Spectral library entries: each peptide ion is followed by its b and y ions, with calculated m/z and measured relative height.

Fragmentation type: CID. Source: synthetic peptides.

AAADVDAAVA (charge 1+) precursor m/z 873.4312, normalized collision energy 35
1. (329.146 30) [b4]
2. (428.214 40) [b5]
3. (543.241 120) [b6]
4. (614.278 350) [b7]
5. (660.320 40) [y7]
6. (685.315 999) [b8]
7. (731.357 60) [y8]
8. (784.384 230) [b9]
9. (802.394 20) [y9]

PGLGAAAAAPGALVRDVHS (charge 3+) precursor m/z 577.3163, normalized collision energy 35
1. (243.109 50) [y2]
2. (268.166 80) [b3]
3. (325.187 60) [b4]
4. (342.177 230) [y3]
5. (396.224 130) [b5]
6. (413.233 40) [y7++]
7. (457.204 70) [y4]
8. (467.261 120) [b6]
9. (525.788 220) [y10++]
10. (538.298 120) [b7]
11. (561.307 120) [y11++]
12. (596.825 230) [y12++]
13. (609.336 120) [b8]
14. (613.305 40) [y5]
15. (632.344 280) [y13++]
16. (637.372 140) [b15++]
17. (667.862 539) [y14++]
18. (680.373 110) [b9]
19. (694.886 999) [b16++]
20. (703.381 230) [y15++]
21. (712.374 50) [y6]
22. (731.892 679) [y16++]
23. (744.420 350) [b17++]
24. (788.434 210) [y17++]
25. (812.950 50) [b18++]
26. (816.944 230) [y18++]
27. (825.458 30) [y7]
28. (834.447 10) [b11]
29. (896.495 10) [y8]
30. (905.484 20) [b12]
31. (953.516 30) [y9]
32. (1050.569 170) [y10]
33. (1121.606 40) [y11]

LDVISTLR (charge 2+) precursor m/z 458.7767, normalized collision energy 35
1. (175.119 20) [y1]
2. (229.118 300) [b2]
3. (288.203 40) [y2]
4. (328.187 440) [b3]
5. (344.721 120) [y6++]
6. (389.251 140) [y3]
7. (441.271 460) [b4]
8. (476.283 999) [y4]
9. (528.303 70) [b5]
10. (589.367 819) [y5]
11. (629.350 10) [b6]
12. (688.435 699) [y6]
13. (742.435 20) [b7]
14. (803.462 70) [y7]

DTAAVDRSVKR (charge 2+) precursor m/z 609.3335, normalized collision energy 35
1. (175.119 60) [y1]
2. (217.082 20) [b2]
3. (288.119 20) [b3]
4. (323.211 320) [y5++]
5. (359.156 30) [b4]
6. (402.282 30) [y3]
7. (408.696 20) [b8++]
8. (430.259 10) [y7++]
9. (458.225 30) [b5]
10. (465.778 20) [y8++]
11. (489.314 80) [y4]
12. (522.278 30) [b10++]
13. (551.820 999) [y10++]
14. (573.251 20) [b6]
15. (645.415 70) [y5]
16. (729.353 20) [b7]
17. (816.385 10) [b8]
18. (915.453 50) [b9]
19. (1043.548 240) [b10]

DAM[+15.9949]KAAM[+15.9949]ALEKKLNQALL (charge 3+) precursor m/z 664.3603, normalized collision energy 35
1. (245.186 62) [y2]
2. (316.223 62) [y3]
3. (334.107 62) [b3]
4. (376.159 125) [b7++]
5. (411.678 250) [b8++]
6. (444.282 62) [y4]
7. (462.202 62) [b4]
8. (464.303 94) [y8++]
9. (468.220 156) [b9++]
10. (532.741 187) [b10++]
11. (533.239 312) [b5]
12. (558.325 125) [y5]
13. (585.366 156) [y10++]
14. (596.789 780) [b11++]
15. (604.276 219) [b6]
16. (620.885 999) [y11++]
17. (694.403 62) [y12++]
18. (717.378 281) [b13++]
19. (729.921 156) [y13++]
20. (751.311 125) [b7]
21. (765.440 406) [y14++]
22. (774.400 219) [b14++]
23. (799.504 125) [y7]
24. (822.348 375) [b8]
25. (829.487 375) [y15++]
26. (838.429 219) [b15++]
27. (873.948 437) [b16++]
28. (903.005 187) [y16++]
29. (927.599 94) [y8]
30. (930.490 281) [b17++]
31. (935.432 94) [b9]
32. (1056.641 94) [y9]
33. (1064.475 94) [b10]

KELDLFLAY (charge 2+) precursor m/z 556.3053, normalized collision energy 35
1. (182.081 320) [y1]
2. (253.118 280) [y2]
3. (366.202 90) [y3]
4. (371.229 40) [b3]
5. (430.250 140) [b7++]
6. (465.768 509) [b8++]
7. (486.256 50) [b4]
8. (513.271 240) [y4]
9. (599.340 340) [b5]
10. (626.355 30) [y5]
11. (741.382 20) [y6]
12. (746.408 210) [b6]
13. (859.492 569) [b7]
14. (930.529 999) [b8]

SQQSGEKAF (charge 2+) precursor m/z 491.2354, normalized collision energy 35
1. (166.086 410) [y1]
2. (216.098 809) [b2]
3. (237.123 220) [y2]
4. (344.156 200) [b3]
5. (365.218 340) [y3]
6. (373.177 20) [b7++]
7. (383.690 120) [y7++]
8. (408.696 390) [b8++]
9. (431.188 200) [b4]
10. (447.719 20) [y8++]
11. (551.282 390) [y5]
12. (617.253 250) [b6]
13. (638.314 669) [y6]
14. (745.348 280) [b7]
15. (766.373 999) [y7]
16. (816.385 619) [b8]

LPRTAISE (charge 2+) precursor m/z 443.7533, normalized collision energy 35
1. (148.060 170) [y1]
2. (211.144 10) [b2]
3. (235.092 609) [y2]
4. (326.711 30) [b6++]
5. (348.177 50) [y3]
6. (367.245 30) [b3]
7. (370.227 100) [b7++]
8. (387.211 120) [y7++]
9. (520.261 20) [y5]
10. (539.330 110) [b5]
11. (652.414 999) [b6]
12. (676.362 40) [y6]
13. (739.446 340) [b7]
14. (773.415 60) [y7]